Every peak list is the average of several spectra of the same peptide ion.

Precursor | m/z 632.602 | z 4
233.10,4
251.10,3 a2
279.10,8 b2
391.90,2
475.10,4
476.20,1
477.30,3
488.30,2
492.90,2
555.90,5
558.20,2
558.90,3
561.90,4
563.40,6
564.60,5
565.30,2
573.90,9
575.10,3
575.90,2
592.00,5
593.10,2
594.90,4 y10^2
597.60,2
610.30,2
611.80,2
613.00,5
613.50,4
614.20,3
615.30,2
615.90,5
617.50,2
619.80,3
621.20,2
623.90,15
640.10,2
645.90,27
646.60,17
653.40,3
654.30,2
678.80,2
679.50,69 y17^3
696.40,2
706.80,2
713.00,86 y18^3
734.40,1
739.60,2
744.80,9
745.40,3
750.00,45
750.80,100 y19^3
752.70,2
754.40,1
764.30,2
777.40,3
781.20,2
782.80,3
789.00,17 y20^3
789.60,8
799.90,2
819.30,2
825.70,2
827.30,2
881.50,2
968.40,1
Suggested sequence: YDLTVPFARYLAMNKLTNIKR
Posterior probability: 0.99
PTMs: none; Calculated monoisotopic mass: 2526.3781 Da; Share of listed intensity explained: 52%; Bonds covered: 5 of 20; Source protein: Histidine--tRNA ligase, cytoplasmic (HARS1, P12081); Position in protein: 129-149; Residues the ladder does not order: V5-L11, A12-R21

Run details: Sample source (organism): Homo sapiens. Precursor fragmentation: CID. Fragment tolerance: 0.5 m/z.